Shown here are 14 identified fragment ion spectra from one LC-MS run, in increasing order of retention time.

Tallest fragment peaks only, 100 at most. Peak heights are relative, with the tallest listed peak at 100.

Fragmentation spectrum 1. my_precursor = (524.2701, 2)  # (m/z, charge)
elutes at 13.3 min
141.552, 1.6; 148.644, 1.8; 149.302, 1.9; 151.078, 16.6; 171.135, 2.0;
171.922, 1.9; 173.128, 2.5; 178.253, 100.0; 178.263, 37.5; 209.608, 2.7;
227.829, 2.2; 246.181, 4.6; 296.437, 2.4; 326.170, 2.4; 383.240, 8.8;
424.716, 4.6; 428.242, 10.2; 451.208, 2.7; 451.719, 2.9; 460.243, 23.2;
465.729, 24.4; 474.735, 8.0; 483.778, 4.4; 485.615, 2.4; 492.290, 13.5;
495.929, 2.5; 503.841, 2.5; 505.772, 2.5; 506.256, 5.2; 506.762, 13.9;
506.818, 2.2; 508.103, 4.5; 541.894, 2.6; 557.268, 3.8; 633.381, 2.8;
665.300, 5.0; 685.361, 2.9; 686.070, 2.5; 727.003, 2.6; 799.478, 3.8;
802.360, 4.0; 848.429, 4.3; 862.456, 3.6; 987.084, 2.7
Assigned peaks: y(2) +KV 246.181; y(3) +H 383.240; y(5) +IH 633.381; y(7) +ND 862.456; b(6) 665.300; b(7) +H 802.360; b(8)^2 +K 465.729
Peptide: GQNDIHHKV [0.90]
Chemical formula: C44H70N16O14
Theoretical neutral mass: 1046.5257 Da
Bonds covered: 5 of 8

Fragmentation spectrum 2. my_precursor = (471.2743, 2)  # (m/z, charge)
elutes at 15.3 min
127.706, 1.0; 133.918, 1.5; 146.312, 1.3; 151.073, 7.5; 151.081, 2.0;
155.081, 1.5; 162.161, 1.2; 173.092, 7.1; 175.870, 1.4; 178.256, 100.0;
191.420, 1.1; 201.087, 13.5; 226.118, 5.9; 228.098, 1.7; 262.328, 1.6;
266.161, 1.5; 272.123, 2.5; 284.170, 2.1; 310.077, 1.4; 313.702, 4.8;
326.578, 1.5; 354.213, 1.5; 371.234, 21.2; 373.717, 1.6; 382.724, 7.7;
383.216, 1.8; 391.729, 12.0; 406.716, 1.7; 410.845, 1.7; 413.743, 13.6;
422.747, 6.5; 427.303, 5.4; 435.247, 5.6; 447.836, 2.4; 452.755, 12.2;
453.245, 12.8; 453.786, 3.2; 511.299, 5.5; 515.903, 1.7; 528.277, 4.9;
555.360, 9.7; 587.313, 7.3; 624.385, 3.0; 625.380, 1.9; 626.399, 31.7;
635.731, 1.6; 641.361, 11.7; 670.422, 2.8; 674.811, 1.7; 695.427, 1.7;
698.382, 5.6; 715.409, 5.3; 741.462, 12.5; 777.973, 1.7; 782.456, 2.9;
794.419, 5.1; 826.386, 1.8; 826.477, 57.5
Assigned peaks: y(6) 670.422; y(7) +A 741.462; y(7)^2 371.234; b(2) +AE 201.087; b(3) +A 272.123; b(5) +QK 528.277; b(6) +L 641.361; b(7) +G 698.382; b(8) +K 826.477; b(8)^2 413.743; a(2) 173.092; internal-KLGK 427.303
Peptide: AEAQKLGKP [0.99]
Chemical formula: C41H72N12O13
Theoretical neutral mass: 940.5342 Da
Bonds covered: 6 of 8

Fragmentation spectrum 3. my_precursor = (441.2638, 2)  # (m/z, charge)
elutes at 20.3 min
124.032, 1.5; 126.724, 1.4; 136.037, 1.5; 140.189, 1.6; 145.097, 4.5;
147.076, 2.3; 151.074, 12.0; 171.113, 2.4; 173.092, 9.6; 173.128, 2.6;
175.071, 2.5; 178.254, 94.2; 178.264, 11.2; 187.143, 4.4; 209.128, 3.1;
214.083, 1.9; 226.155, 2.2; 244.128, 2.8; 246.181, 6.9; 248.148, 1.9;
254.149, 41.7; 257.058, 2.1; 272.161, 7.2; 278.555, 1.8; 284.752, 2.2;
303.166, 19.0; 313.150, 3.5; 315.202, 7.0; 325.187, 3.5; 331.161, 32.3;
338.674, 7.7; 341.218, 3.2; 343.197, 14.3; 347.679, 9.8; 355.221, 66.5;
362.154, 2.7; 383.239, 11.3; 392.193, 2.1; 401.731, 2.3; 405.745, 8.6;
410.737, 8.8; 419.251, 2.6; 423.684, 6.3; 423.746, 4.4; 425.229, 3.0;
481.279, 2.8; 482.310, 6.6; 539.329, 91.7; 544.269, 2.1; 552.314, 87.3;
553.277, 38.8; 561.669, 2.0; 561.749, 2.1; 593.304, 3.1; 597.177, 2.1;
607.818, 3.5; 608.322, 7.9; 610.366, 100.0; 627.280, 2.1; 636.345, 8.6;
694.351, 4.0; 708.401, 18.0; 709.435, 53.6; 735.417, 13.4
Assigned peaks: y(2) +VK 246.181; y(3) +H 383.239; y(4) +V 482.310; y(5) +G 539.329; y(6) +A 610.366; y(7) +V 709.435; y(7)^2 355.221; y(8)^2 +T 405.745; b(2) +AT 173.092; b(3) +V 272.161; b(4) +A 343.197; b(7) +GVH 636.345; b(8) +V 735.417; b(3)-H2O 254.149; b(4)-H2O 325.187; b(6)-H2O 481.279; a(2) 145.097; a(4) 315.202; internal-VA 171.113
Peptide: ATVAGVHVK [0.99]
Chemical formula: C39H68N12O11
Theoretical neutral mass: 880.5131 Da
Bonds covered: 8 of 8
Another precursor seems to contribute: SSGVPNPPK (2+, m/z 441.74): b(2) 175.071; b(4) 331.161; y(3) 341.218; y(5) 552.314; y(7) 708.401

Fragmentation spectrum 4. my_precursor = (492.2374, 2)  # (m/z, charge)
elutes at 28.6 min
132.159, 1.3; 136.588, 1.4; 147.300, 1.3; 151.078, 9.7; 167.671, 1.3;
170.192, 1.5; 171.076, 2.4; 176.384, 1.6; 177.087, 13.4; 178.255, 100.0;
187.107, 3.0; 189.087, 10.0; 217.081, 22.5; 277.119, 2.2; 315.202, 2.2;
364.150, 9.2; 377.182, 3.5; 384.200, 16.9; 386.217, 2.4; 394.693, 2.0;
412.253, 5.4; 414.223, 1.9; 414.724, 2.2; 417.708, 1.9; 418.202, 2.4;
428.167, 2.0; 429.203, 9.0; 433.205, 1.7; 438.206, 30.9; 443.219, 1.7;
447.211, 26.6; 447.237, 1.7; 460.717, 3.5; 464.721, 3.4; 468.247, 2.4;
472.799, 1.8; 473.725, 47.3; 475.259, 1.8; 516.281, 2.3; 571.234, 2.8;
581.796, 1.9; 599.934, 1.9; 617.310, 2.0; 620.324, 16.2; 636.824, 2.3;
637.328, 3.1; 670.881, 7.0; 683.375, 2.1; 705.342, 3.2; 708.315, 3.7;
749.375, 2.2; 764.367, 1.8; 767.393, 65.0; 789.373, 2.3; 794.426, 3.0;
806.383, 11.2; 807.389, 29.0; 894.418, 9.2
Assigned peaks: y(2) +SA 177.087; y(6) 620.324; y(7) +F 767.393; y(7)^2 384.200; b(2) +SE 217.081; b(3) +F 364.150; b(6) +ESK 708.315; b(7) +V 807.389; b(8) +S 894.418; y(7)-H2O 749.375; b(7)-H2O 789.373; a(2) 189.087; internal-SKV 315.202
Peptide: SEFESKVSA [0.99]
Chemical formula: C42H66N10O17
Theoretical neutral mass: 982.4607 Da
Bonds covered: 5 of 8

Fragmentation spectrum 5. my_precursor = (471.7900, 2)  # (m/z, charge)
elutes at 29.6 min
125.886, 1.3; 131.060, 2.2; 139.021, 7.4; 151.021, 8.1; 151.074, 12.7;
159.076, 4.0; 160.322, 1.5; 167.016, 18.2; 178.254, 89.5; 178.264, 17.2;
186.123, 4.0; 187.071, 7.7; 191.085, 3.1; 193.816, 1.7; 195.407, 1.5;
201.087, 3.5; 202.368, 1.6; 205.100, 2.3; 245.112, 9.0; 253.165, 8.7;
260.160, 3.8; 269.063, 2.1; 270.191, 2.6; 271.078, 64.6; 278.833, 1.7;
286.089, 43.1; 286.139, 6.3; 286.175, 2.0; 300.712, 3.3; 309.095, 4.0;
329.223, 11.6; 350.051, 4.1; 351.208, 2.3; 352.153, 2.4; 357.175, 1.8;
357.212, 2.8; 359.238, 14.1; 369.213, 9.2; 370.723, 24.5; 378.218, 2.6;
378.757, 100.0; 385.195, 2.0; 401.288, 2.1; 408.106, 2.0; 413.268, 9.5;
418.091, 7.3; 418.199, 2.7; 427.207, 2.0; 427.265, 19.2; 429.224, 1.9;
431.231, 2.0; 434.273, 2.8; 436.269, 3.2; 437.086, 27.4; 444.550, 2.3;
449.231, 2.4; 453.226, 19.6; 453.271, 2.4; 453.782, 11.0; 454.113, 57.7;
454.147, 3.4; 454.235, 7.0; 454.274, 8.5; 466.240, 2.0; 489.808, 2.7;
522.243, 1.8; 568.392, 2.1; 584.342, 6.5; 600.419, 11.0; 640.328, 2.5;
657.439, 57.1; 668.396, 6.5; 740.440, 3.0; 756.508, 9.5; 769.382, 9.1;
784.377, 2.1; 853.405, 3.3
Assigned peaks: y(3) +RIA 359.238; y(5) +KL 600.419; y(5)^2 300.712; y(6) +G 657.439; y(6)^2 329.223; y(7) +V 756.508; y(7)^2 378.757; b(2) +GE 187.071; b(3) +V 286.139; b(6) +GKL 584.342; b(7) +R 740.440; b(7)^2 370.723; b(8)^2 +I 427.265; y(8)-H2O^2 434.273; a(2) 159.076
Peptide: GEVGKLRIA [0.99]
Chemical formula: C41H75N13O12
Theoretical neutral mass: 941.5658 Da
Bonds covered: 6 of 8

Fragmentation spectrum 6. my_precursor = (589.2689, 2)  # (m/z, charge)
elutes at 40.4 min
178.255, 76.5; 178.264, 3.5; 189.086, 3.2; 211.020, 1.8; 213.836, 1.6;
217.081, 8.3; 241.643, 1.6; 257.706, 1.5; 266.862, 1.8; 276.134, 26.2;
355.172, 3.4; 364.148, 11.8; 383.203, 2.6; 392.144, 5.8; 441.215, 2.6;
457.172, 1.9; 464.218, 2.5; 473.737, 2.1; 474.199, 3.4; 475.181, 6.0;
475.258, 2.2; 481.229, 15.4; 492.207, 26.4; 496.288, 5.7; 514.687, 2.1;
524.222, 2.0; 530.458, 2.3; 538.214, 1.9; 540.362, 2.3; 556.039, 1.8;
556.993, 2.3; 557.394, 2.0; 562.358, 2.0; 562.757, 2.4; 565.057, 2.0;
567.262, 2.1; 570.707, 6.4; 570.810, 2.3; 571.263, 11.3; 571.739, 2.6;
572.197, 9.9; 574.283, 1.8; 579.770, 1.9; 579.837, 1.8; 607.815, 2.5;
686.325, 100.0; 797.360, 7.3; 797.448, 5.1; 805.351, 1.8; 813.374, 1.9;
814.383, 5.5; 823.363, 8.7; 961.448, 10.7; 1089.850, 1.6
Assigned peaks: y(3) +HQA 355.172; y(6) +PSF 686.325; y(7) +Q 814.383; y(8) +F 961.448; y(8)^2 481.229; b(2) +SE 217.081; b(3) +F 364.148; b(4) +Q 492.207; b(7) +PSF 823.363; y(5)-H2O 571.263; y(7)-NH3 797.360; b(4)-H2O 474.199; b(4)-NH3 475.181; b(7)-H2O 805.351; a(2) 189.086; internal-FQ 276.134
Peptide: SEFQPSFHQA [0.90]
Chemical formula: C53H72N14O17
Theoretical neutral mass: 1176.5200 Da
Bonds covered: 4 of 9

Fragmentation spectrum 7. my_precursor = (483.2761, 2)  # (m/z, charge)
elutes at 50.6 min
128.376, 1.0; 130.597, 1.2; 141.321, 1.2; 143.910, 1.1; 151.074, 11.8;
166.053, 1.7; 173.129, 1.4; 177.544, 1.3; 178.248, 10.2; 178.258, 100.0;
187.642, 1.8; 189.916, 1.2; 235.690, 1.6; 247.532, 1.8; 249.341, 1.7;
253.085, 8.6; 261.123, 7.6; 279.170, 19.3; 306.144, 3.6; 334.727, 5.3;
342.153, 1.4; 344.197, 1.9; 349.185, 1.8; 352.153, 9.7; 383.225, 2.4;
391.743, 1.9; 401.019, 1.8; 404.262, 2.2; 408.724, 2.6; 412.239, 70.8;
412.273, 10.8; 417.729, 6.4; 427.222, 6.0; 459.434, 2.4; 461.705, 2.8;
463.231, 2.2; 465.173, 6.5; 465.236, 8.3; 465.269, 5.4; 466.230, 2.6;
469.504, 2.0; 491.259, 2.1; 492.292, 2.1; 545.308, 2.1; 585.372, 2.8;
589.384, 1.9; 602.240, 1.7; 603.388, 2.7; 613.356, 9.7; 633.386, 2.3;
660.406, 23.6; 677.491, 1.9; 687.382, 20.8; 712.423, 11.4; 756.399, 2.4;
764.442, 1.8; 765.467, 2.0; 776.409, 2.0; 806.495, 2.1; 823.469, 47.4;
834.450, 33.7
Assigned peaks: y(2) +FL 279.170; y(5) +KPV 603.388; y(6) +G 660.406; y(7) +Y 823.469; y(7)^2 412.239; b(3) +AAY 306.144; b(5) +GK 491.259; b(7) +PV 687.382; b(7)^2 344.197; b(8) +F 834.450; b(8)^2 417.729; b(8)-H2O^2 408.724; internal-YGK 349.185
Peptide: AAYGKPVFL [0.99]
Chemical formula: C48H72N10O11
Theoretical neutral mass: 964.5382 Da
Bonds covered: 6 of 8

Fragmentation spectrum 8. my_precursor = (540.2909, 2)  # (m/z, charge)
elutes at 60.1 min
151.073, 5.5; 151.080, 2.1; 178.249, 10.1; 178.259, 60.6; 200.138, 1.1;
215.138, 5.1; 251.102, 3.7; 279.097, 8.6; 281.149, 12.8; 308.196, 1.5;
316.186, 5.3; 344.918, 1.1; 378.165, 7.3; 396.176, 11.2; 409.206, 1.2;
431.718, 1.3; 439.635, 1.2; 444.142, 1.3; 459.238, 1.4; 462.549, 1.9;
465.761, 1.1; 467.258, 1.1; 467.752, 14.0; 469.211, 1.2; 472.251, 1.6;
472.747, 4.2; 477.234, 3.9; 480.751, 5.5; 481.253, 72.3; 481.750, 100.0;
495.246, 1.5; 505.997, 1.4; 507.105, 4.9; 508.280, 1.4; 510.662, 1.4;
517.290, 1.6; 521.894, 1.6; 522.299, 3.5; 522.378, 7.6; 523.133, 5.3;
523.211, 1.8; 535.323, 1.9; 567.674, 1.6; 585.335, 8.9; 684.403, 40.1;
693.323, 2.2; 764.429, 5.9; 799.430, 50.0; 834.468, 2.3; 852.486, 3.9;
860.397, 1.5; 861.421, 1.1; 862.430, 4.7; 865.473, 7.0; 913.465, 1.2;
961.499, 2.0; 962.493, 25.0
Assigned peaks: y(2) +YV 281.149; y(3) +D 396.176; y(4) +V 495.246; b(4) 472.251; b(5) +L 585.335; b(6) +V 684.403; b(7) +D 799.430; b(8) +Y 962.493; b(8)^2 481.750; y(3)-H2O 378.165; y(4)-H2O 477.234; b(8)-H2O^2 472.747; internal-DY-CO 251.102; internal-DY 279.097
Peptide: RVTDLVDYV [0.99]
Chemical formula: C48H78N12O16
Theoretical neutral mass: 1078.5659 Da
Bonds covered: 5 of 8

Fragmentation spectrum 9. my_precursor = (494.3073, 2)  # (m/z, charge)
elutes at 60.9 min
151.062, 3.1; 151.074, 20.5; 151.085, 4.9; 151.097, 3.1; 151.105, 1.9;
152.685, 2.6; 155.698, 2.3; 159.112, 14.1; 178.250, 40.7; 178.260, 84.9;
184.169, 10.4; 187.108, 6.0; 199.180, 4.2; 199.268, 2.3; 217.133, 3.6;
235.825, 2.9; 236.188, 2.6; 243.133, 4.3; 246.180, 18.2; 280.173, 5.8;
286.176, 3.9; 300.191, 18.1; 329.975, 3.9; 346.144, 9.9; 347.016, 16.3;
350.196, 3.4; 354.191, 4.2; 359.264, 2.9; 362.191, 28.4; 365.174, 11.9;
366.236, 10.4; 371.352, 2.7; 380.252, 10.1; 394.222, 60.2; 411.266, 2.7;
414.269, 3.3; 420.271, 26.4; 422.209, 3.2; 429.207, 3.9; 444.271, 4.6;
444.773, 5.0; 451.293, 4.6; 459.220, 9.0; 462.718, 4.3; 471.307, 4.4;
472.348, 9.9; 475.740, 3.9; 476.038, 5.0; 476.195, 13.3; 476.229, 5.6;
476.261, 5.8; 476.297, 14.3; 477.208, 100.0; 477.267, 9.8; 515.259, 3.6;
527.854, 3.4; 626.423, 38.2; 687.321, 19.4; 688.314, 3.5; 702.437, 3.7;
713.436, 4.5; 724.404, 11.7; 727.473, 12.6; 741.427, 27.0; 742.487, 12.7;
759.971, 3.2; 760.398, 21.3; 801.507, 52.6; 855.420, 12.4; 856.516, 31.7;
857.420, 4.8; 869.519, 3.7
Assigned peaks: y(3) +TEL 362.191; y(6) +KVL 702.437; y(7) +V 801.507; b(2) +SV 187.108; b(3) +V 286.176; b(4) +K 414.269; b(6) +VL 626.423; b(7) +T 727.473; b(8) +E 856.516; y(2)-H2O 243.133; a(2) 159.112
Peptide: SVVKVLTEL [0.99]
Chemical formula: C45H82N10O14
Theoretical neutral mass: 986.6012 Da
Bonds covered: 6 of 8
Another precursor seems to contribute: FPNGVLIKV (2+, m/z 493.81): y(2) 246.180; y(3) 359.264; y(4) 472.348; b(5) 515.259; b(7) 741.427; y(7) 742.487; b(8) 869.519

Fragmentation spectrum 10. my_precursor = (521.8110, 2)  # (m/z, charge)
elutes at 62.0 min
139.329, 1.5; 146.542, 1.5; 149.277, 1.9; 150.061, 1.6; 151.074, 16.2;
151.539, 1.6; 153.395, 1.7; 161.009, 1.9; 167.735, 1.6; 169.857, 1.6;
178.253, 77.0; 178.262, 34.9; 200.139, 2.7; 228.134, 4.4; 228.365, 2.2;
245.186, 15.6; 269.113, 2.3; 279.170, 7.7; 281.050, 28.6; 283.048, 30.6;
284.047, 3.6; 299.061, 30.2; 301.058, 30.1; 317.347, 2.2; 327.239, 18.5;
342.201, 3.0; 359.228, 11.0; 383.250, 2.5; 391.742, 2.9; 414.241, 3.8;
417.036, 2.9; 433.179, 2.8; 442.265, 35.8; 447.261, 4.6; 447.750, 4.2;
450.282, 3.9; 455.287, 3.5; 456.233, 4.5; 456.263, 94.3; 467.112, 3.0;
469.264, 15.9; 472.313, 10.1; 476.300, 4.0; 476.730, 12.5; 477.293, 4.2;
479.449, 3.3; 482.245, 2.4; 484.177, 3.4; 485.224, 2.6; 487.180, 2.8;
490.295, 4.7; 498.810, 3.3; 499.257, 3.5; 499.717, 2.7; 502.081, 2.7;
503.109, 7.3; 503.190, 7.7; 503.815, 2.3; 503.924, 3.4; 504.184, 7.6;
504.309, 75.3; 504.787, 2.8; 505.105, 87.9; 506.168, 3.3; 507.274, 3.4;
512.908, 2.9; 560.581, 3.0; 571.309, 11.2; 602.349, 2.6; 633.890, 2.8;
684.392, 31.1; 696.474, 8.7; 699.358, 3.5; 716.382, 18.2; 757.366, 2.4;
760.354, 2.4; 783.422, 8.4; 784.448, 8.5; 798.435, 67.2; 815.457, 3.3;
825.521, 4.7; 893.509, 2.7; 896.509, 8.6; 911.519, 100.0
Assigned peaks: y(2) +LL 245.186; y(3) +N 359.228; y(4) +L 472.313; y(6) +DE 716.382; y(7) +V 815.457; b(3) +KVV 327.239; b(4) +D 442.265; b(5) +E 571.309; b(6) +L 684.392; b(7) +N 798.435; b(8) +L 911.519; b(8)^2 456.263; y(3)-NH3 342.201; y(4)-NH3 455.287; y(6)-NH3 699.358; y(8)-H2O 896.509; b(8)-H2O 893.509; b(8)-H2O^2 447.261; b(8)-NH3^2 447.750; internal-LN-CO 200.139; internal-LN 228.134
Peptide: KVVDELNLL [0.99]
Chemical formula: C47H83N11O15
Theoretical neutral mass: 1041.6070 Da
Bonds covered: 7 of 8

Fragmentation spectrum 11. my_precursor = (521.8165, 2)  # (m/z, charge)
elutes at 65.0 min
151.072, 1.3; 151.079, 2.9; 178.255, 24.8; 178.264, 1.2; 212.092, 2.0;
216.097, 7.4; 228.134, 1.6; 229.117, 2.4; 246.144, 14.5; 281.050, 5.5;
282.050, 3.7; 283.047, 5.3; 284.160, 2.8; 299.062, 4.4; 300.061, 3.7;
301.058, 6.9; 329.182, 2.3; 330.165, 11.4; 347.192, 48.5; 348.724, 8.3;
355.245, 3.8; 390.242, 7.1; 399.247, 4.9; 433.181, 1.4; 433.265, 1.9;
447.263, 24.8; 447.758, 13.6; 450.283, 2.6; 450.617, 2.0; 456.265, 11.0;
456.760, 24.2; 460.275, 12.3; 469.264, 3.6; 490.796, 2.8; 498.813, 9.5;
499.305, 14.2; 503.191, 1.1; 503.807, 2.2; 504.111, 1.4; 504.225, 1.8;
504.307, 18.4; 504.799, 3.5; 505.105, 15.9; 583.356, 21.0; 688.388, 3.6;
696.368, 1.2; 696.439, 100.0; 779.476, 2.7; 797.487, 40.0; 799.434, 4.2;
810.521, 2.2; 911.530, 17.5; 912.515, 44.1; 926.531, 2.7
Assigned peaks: y(2) +NL 246.144; y(3) +T 347.192; y(4) +I 460.275; y(6) +DL 688.388; b(3) +RVV 355.245; b(5) +DL 583.356; b(6) +I 696.439; b(6)^2 348.724; b(7) +T 797.487; b(7)^2 399.247; b(8) +N 911.530; b(8)^2 456.265; y(2)-H2O 228.134; y(2)-NH3 229.117; y(3)-H2O 329.182; y(3)-NH3 330.165; b(7)-H2O 779.476; b(7)-H2O^2 390.242; b(8)-H2O^2 447.263; b(8)-NH3^2 447.758; internal-TN 216.097
Peptide: RVVDLITNL [0.99]
Chemical formula: C46H83N13O14
Theoretical neutral mass: 1041.6182 Da
Bonds covered: 5 of 8

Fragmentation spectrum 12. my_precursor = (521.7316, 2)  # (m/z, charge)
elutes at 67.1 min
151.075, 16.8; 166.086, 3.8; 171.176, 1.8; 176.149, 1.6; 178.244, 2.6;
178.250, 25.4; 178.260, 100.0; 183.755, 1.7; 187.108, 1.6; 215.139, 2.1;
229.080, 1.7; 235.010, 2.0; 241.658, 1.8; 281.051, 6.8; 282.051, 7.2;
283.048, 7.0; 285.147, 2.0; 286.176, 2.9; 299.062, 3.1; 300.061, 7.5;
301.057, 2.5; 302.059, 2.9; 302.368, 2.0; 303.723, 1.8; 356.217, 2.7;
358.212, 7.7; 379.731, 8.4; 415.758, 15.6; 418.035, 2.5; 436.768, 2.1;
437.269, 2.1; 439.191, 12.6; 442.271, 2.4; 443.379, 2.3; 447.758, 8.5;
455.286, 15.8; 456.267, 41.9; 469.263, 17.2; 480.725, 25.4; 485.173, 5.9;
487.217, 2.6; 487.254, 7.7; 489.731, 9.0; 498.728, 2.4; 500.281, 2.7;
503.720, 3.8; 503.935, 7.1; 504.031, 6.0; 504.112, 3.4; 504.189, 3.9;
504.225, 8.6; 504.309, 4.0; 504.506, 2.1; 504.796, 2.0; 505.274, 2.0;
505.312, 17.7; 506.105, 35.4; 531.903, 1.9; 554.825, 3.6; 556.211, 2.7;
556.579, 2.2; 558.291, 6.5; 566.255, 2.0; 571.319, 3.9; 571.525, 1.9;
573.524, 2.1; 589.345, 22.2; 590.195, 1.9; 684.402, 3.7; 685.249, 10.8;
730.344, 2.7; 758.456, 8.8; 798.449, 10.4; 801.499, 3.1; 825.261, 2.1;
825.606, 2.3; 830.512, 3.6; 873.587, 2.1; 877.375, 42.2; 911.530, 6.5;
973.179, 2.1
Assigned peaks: y(1) +F 166.086; y(4) +GDM(ox) 485.173; y(5) +A 556.211; y(6) +E 685.249; b(3) +FPI 358.212; b(4) +E 487.254; b(5) +A 558.291; b(7) +GD 730.344; b(8) +M(ox) 877.375; p-CH4SO^2 489.731
Peptide: FPIEAGDM(ox)F [0.90]
Chemical formula: C48H67N9O15S
Theoretical neutral mass: 1041.4477 Da
Bonds covered: 5 of 8

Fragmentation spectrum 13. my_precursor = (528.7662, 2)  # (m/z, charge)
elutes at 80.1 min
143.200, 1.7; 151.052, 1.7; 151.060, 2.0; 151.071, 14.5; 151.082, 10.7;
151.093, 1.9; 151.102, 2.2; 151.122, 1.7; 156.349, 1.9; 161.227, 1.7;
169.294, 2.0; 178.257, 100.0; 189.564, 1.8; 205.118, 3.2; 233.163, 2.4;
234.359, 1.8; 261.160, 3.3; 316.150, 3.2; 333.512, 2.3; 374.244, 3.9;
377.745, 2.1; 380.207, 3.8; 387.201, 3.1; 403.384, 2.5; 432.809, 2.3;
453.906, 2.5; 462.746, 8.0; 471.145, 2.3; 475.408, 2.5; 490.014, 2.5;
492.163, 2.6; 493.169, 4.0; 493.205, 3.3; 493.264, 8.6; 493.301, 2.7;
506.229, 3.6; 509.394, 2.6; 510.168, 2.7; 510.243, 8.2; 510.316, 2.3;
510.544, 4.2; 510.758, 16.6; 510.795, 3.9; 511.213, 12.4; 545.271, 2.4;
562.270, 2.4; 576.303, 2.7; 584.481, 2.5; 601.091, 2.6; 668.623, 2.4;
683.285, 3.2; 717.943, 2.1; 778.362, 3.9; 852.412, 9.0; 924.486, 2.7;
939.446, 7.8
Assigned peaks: y(2) +SV 205.118; y(6) 683.285; b(2) +FI 261.160; b(3) +I 374.244; b(5) +SD 576.303; b(7) +FE 852.412; b(8) +S 939.446; y(3)-H2O 316.150; y(7)-H2O 778.362; a(2) 233.163
Peptide: FIISDFESV [0.90]
Chemical formula: C50H73N9O16
Theoretical neutral mass: 1055.5175 Da
Bonds covered: 5 of 8

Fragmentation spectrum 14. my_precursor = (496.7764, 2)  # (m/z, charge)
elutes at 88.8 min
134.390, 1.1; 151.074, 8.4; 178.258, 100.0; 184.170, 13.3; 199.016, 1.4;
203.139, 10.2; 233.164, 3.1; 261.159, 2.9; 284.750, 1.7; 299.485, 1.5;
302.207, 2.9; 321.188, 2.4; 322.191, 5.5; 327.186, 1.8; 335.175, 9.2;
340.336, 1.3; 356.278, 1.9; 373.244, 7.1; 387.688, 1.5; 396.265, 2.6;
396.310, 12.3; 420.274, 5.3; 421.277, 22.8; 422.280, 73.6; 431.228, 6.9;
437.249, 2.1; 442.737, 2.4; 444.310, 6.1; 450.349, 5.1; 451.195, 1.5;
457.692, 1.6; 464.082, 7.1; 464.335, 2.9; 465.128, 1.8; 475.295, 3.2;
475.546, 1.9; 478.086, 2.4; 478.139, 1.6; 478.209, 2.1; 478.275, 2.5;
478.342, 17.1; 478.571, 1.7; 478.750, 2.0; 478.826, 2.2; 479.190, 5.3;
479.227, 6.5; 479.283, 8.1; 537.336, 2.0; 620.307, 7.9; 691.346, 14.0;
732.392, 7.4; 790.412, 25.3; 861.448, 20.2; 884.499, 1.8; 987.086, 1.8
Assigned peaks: y(2) +AI 203.139; y(3) +V 302.207; y(4) +A 373.244; y(7) +PDF 732.392; b(2) +FI 261.159; b(5) +PDF 620.307; b(6) +A 691.346; b(7) +V 790.412; b(8) +A 861.448; a(2) 233.164
Peptide: FIPDFAVAI [0.99]
Chemical formula: C50H73N9O12
Theoretical neutral mass: 991.5379 Da
Bonds covered: 5 of 8

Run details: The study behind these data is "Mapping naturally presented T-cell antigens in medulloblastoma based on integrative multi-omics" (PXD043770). The sample analysed here came from Homo sapiens. The sample: material: brain tumor tissue; clinical group: medulloblastoma; extract: HLA class I immunoprecipitation (W6/32). There was no protease digestion in this experiment. Acquisition: CID on Orbitrap Fusion Lumos.